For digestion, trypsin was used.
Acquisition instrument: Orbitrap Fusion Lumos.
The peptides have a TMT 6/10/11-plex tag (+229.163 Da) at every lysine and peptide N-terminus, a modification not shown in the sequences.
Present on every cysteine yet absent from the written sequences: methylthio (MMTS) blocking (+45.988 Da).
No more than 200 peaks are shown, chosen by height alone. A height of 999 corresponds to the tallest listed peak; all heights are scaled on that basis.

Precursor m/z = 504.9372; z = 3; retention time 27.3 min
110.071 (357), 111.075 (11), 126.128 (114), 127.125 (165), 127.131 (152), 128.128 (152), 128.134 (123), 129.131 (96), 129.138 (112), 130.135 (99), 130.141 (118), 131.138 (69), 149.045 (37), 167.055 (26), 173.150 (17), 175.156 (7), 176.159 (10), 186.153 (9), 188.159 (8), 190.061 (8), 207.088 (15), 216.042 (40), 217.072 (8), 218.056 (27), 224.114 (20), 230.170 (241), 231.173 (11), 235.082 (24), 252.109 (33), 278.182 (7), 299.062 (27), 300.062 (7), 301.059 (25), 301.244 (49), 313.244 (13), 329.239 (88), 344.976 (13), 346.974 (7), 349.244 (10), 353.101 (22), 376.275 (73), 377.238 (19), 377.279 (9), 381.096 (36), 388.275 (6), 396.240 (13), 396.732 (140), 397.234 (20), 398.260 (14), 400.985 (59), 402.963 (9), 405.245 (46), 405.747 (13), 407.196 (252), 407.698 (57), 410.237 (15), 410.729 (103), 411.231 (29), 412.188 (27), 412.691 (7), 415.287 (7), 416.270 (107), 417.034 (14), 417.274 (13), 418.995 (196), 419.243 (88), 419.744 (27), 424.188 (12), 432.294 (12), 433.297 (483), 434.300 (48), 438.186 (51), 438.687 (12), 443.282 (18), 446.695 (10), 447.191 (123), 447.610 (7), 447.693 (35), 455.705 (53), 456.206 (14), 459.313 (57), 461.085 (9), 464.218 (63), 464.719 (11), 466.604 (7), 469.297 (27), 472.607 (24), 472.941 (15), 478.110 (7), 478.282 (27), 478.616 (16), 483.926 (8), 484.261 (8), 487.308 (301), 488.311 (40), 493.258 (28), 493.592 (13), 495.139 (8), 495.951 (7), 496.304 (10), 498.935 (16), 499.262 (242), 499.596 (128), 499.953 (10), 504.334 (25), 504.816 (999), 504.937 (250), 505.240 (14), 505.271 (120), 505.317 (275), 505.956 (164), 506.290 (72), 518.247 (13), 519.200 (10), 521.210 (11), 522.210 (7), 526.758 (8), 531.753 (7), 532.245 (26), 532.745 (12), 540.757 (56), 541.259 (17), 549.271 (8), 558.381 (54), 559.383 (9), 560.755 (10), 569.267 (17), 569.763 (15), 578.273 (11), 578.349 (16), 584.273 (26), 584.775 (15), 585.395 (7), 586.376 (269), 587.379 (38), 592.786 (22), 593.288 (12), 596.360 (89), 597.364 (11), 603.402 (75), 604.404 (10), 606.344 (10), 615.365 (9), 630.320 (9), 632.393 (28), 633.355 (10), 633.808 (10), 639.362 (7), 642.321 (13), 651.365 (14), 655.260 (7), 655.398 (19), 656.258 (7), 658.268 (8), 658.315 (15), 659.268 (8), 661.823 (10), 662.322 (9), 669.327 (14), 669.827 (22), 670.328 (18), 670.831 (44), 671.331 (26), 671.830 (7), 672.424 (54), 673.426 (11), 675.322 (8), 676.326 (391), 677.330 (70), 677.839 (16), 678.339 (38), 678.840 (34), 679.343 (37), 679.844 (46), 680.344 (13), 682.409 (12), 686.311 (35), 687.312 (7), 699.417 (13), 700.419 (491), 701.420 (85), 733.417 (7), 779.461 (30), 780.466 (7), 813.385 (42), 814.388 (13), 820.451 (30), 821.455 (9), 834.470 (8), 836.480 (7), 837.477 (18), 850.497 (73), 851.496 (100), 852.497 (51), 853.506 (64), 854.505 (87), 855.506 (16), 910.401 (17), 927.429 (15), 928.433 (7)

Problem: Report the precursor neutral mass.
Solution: Result 1511.790 Da; calc: (m/z − 1.00728) × 3.

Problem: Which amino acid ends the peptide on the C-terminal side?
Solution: K, lysine.

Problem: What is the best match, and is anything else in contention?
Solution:
  VSAVNHY(+79.97)GK 0.99

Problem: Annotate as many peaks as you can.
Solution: 700.42 b5 | 433.30 y2 | 676.33 y3 | 110.07 imm(H) | 487.31 b3 | 586.38 b4 | 407.20 y4 2+ | 504.94 precursor 3+ | 499.26 precursor-NH3 3+ | 230.17 intact tag | 127.13 tag reporter | 128.13 tag reporter | 127.13 tag reporter | 499.60 precursor-NH3 3+ M+1 | 128.13 tag reporter | 505.27 precursor 3+ M+1 | 130.14 tag reporter | 126.13 tag reporter | 129.14 tag reporter | 416.27 b2 | 410.73 b6-NH3 2+ | 130.14 tag reporter | 129.13 tag reporter | 419.24 b6 2+ | 329.24 b1 | 701.42 b5 M+1 | 376.28 y1 | 677.33 y3 M+1 | 131.14 tag reporter | 464.22 y5 2+ | 407.70 y4 2+ M+1 | 459.31 a3 | 540.76 b7 2+ | 558.38 a4 | 672.42 a5 | 455.71 y5-NH3 2+ | 301.24 a1 | 434.30 y2 M+1 | 813.39 y4 | 216.04 imm(Y(ph)) | 488.31 b3 M+1 | 587.38 b4 M+1 | 678.34 y3 M+2 | 381.10 int HY(+79.97) | 252.11 int NH | 820.45 b6-NH3 | 411.23 b6-NH3 2+ M+1 | 469.30 b3-H2O | 419.74 b6 2+ M+1 | 532.25 b7-NH3 2+ | 584.27 y8-NH3 2+ | 301.06 int Y(+79.97)G | 353.10 int HY(+79.97)-CO | 592.79 y8 2+ | 224.11 int NH-CO | 837.48 b6 | 541.26 b7 2+ M+1 | 910.40 y5-NH3 | 569.27 b8 2+ | 498.94 precursor-H2O 3+ | 410.24 b6-H2O 2+ | 927.43 y5 | 658.32 y3-H2O | 584.78 y8-NH3 2+ M+1 | 456.21 y5-NH3 2+ M+1 | 398.26 b2-H2O | 814.39 y4 M+1 | 417.27 b2 M+1 | 593.29 y8 2+ M+1 | 682.41 b5-H2O | 532.75 b7-NH3 2+ M+1 | 464.72 y5 2+ M+1 | 111.08 imm(H) M+1 | 673.43 a5 M+1 | 231.17 intact tag M+1 | 560.76 b8-NH3 2+ | 821.46 b6-NH3 M+1 | 559.38 a4 M+1 | 377.28 y1 M+1 | 495.14 int NHY(+79.97) | 549.27 y7 2+ | 531.75 b7-H2O 2+ | 928.43 y5 M+1 | 415.29 y2-H2O | 388.28 a2

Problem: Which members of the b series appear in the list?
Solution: b1, b2, b3, b4, b5, b6, b7 and b8.